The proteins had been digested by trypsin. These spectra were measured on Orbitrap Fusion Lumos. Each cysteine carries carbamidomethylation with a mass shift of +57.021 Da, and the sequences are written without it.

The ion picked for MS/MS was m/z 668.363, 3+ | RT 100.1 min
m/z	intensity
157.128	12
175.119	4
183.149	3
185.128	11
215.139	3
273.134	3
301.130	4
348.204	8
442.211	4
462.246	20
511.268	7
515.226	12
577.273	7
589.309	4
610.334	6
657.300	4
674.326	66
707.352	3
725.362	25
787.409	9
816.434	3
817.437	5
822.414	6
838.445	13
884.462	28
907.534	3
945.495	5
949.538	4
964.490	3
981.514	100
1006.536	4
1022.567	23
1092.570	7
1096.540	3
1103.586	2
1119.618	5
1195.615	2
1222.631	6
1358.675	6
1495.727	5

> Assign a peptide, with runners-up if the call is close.
AIIPLHYVDPPLPDWTR - 99%

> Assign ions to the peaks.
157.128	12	unassigned
175.119	4	y1
183.149	3	unassigned
185.128	11	b2
215.139	3	unassigned
273.134	3	HY-CO internal
301.130	4	HY internal
348.204	8	PLH internal
442.211	4	unassigned
462.246	20	y3
511.268	7	PLHY internal
515.226	12	HYVD internal
577.273	7	y4
589.309	4	y10-H2O 2+
610.334	6	PLHYV internal
657.300	4	y5-NH3
674.326	66	y5
707.352	3	unassigned
725.362	25	PLHYVD internal
787.409	9	y6
816.434	3	unassigned
817.437	5	unassigned
822.414	6	unassigned
838.445	13	unassigned
884.462	28	y7
907.534	3	b8
945.495	5	unassigned
949.538	4	unassigned
964.490	3	y8-NH3
981.514	100	y8
1006.536	4	unassigned
1022.567	23	b9
1092.570	7	unassigned
1096.540	3	y9
1103.586	2	unassigned
1119.618	5	b10
1195.615	2	y10
1222.631	6	unassigned
1358.675	6	y11
1495.727	5	y12